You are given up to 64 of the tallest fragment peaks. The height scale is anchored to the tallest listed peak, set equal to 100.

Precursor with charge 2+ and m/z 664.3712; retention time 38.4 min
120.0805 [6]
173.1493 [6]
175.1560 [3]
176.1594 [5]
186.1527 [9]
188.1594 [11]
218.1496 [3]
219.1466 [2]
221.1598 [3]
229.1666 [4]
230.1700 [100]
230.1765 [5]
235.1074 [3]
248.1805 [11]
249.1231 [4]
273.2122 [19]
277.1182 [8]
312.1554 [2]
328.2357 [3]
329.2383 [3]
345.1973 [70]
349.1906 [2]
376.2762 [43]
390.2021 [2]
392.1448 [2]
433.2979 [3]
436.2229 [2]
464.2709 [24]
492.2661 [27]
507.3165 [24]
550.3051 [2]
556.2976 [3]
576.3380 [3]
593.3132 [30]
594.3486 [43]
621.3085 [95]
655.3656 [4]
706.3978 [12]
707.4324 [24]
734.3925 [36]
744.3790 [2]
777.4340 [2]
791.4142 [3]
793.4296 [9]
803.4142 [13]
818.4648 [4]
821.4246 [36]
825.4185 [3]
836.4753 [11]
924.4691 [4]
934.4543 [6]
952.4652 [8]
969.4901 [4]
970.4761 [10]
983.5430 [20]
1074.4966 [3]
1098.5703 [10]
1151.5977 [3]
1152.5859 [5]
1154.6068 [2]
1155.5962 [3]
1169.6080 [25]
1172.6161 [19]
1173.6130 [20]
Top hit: (tmt)-DFELSMK(tmt) (confidence 0.99)
Mods: a TMT 6/10/11-plex tag on the N-terminus and a TMT 6/10/11-plex tag on K7
Formula: C54[13C]8H100N10[15N]2O17S
Monoisotopic mass: 1326.7259 Da
Precursor mass error: +1.5 ppm
Matched intensity: 75%
Bonds covered: 6 of 6
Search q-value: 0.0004
Species: Rattus norvegicus
Fragment matches:
* 230.1700 = intact tag
* 621.3085 = b3
* 345.1973 = b1
* 376.2762 = y1
* 594.3486 = y3
* 734.3925 = b4
* 821.4246 = b5
* 593.3132 = a3
* 492.2661 = b2
* 507.3165 = y2
* 464.2709 = a2
* 707.4324 = y4
* 983.5430 = y6
* 803.4142 = b5-18
* 706.3978 = a4
* 836.4753 = y5
* 793.4296 = a5
* 277.1182 = internal FE
* 952.4652 = b6
* 120.0805 = Imm-F
* 934.4543 = b6-18
* 655.3656 = p-18^2
* 818.4648 = y5-18
* 924.4691 = a6
* 249.1231 = internal FE-28
* 576.3380 = y3-18
* 390.2021 = internal FEL

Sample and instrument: Derived from Rattus norvegicus. The sample: material: whole brain. Protein cleavage by trypsin. The measurements used Orbitrap Fusion as the mass spectrometer and HCD for fragmentation.